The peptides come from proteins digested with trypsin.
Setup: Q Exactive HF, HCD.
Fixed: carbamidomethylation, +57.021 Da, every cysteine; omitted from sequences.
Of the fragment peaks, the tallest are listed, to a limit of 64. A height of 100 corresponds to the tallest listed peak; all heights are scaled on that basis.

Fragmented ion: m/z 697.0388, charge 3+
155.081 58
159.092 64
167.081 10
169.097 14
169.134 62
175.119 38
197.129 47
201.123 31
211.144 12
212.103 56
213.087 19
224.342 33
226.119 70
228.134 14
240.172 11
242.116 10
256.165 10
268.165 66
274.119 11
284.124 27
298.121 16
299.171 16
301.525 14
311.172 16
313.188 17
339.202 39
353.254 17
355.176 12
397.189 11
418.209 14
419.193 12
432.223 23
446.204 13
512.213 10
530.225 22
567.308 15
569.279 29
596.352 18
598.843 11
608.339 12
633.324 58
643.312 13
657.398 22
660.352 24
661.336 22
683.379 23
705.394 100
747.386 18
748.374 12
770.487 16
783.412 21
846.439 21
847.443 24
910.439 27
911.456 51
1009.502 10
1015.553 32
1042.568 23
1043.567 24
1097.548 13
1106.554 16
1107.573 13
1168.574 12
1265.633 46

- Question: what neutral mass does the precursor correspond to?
  Evaluating 3 × (m/z − 1.00728) gives 2088.095 Da.

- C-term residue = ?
  Arginine, written R.

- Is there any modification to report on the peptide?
  No, there is none to report.

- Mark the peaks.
  175.119 y1, 432.223 y4, 569.279 y5, 783.412 y7, 911.456 y8, 1097.548 y9, 1168.574 y10, 1265.633 y11, 633.324 y11^2, 268.165 b3, 240.172 a3, 226.119 internal APG, 339.202 internal APGL, 355.176 internal WPA, 159.092 Imm-W

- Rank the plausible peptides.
  VAPGLLSWPAWQTLHAADR 98%

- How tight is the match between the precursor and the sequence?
  The theoretical m/z is 697.0374, which gives an error of +1.9 ppm.

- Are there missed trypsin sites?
  No site was missed.

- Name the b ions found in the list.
  b3.

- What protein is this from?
  Nucleoside triphosphate pyrophosphohydrolase (OGH68_14275, A0ABY6I6B1), residues 20 to 38.